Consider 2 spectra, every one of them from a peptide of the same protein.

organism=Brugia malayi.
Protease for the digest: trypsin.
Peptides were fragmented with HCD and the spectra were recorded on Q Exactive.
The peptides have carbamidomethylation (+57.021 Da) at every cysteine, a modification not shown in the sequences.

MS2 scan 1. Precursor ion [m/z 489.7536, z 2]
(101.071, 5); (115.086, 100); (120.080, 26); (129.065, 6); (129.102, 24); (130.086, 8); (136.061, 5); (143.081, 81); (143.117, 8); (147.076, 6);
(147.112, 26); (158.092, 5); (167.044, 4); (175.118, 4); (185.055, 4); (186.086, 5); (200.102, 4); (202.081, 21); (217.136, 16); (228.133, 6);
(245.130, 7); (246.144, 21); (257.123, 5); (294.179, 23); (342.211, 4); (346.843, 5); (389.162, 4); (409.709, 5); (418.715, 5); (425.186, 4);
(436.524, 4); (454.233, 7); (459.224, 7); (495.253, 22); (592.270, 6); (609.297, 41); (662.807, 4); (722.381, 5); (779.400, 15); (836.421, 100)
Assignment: AAGGLNSNFK (almost certain)
Fragment annotation: y8 at 836.421, a2 at 115.086, b2 at 143.081, y5 at 609.297, imm F at 120.080, y1 at 147.112, y1-H2O at 129.102, y2 at 294.179, y4 at 495.253, internal NS at 202.081, y7 at 779.400, y1-NH3 at 130.086, y9(2+) at 454.233, internal AG at 129.065, internal LN at 228.133, y5-NH3 at 592.270, b4 at 257.123, y6 at 722.381, y8(2+) at 418.715, y8-H2O(2+) at 409.709, internal AGG at 186.086, internal AG-CO at 101.071, b3 at 200.102

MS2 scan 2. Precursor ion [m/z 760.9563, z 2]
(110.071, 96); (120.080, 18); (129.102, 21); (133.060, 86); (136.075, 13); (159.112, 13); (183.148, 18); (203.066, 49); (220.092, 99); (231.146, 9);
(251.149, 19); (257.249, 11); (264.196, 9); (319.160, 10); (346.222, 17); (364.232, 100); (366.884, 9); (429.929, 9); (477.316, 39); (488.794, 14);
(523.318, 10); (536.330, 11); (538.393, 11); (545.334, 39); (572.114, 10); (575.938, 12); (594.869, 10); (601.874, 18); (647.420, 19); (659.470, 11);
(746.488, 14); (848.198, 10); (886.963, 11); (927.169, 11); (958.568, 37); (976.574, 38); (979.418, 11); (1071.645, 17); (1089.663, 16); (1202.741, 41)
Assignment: ILHLLGVETLIVSN (almost certain)
Fragment annotation: b3 at 364.232, y2 at 220.092, imm H at 110.071, y1 at 133.060, y2-NH3 at 203.066, b11 at 1202.741, b4 at 477.316, b9 at 976.574, b9-H2O at 958.568, b6 at 647.420, internal LH at 251.149, b11(2+) at 601.874, b10-H2O at 1071.645, b3-H2O at 346.222, b10 at 1089.663, b7 at 746.488, b9(2+) at 488.794, b10-H2O(2+) at 536.330, y3 at 319.160

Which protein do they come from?
Purine nucleoside phosphorylase (bma-pnp-1, A0A0H5RZ85).

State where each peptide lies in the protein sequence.
ILHLLGVETLIVSN (117-130), AAGGLNSNFK (131-140).

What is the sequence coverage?
8% coverage, from 24 of 295 residues.